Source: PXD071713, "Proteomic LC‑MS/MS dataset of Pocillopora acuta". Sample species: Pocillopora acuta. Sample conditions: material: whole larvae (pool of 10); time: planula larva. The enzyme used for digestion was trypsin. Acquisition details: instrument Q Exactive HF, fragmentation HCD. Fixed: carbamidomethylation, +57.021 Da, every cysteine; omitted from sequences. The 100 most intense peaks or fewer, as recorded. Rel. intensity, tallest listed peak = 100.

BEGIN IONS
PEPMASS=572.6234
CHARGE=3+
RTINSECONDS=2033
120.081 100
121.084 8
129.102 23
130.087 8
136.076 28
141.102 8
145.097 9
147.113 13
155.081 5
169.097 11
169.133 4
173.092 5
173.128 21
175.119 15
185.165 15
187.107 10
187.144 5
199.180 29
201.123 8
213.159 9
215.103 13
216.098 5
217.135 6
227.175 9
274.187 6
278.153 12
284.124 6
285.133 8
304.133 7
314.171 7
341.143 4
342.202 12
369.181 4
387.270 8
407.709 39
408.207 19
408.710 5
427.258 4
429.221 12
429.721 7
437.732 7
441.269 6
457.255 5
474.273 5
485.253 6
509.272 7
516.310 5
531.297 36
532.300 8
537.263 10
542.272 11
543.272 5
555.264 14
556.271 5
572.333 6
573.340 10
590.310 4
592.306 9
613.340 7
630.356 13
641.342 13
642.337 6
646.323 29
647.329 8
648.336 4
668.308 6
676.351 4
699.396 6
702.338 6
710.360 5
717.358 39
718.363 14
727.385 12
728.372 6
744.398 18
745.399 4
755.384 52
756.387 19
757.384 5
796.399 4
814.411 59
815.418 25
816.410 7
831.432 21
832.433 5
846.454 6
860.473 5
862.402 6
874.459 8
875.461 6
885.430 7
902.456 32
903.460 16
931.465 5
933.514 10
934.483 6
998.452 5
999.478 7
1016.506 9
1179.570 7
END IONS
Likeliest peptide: SIFHGVNFPADGPVMK
P(correct): 99%
Precursor mass error: -1.0 ppm
Intensity explained: 61%
Bonds covered: 12 of 15
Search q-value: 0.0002
Measured neutral mass: 1714.848 Da
Order taken from the database: S1-I2, F3-H4, P13-V14
Explained peaks:
120.081,immonium F
121.084,immonium F 13C
129.102,y1-H2O
130.087,y1-NH3
141.102,internal PA-CO
147.113,y1
155.081,internal GP
169.097,internal PA
173.128,a2
201.123,b2
278.153,y2
284.124,internal PAD
285.133,internal FH
341.143,internal PADG
407.709,y8^2
408.207,y8^2 13C
408.710,y8^2 13C2
457.255,a4
474.273,y4
485.253,b4
531.297,y5
532.300,y5 13C
537.263,internal PADGPV
542.272,b5
543.272,b5 13C
641.342,b6
646.323,y6
647.329,y6 13C
648.336,y6 13C2
717.358,y7
718.363,y7 13C
727.385,a7
755.384,b7
756.387,b7 13C
757.384,b7 13C2
796.399,y8-H2O
814.411,y8
815.418,y8 13C
874.459,a8
875.461,a8 13C
885.430,b8-NH3
902.456,b8
903.460,b8 13C